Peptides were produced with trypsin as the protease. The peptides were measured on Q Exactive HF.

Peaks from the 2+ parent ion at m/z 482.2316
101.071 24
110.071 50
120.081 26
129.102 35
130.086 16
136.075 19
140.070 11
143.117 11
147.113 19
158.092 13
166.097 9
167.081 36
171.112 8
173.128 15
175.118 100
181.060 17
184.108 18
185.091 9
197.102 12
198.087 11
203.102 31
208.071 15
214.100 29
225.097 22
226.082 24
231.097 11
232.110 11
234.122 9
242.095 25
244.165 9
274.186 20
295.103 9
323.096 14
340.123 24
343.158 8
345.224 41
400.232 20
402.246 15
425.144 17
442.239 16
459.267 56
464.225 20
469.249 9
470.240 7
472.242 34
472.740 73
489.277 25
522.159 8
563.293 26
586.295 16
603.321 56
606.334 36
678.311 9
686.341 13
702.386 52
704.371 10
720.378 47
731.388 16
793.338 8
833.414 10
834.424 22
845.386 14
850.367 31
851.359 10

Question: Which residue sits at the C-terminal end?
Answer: R, arginine.

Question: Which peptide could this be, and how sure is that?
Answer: LGDDYPQR
ID confidence: firm, 99%

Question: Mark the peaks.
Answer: y1 = 175.118, y7 = 850.367, y4 = 563.293, immonium Q = 101.071, y3 = 400.232, immonium Y = 136.075, y1-NH3 = 158.092, a2 = 143.117, y5 = 678.311, y6 = 793.338, b2 = 171.112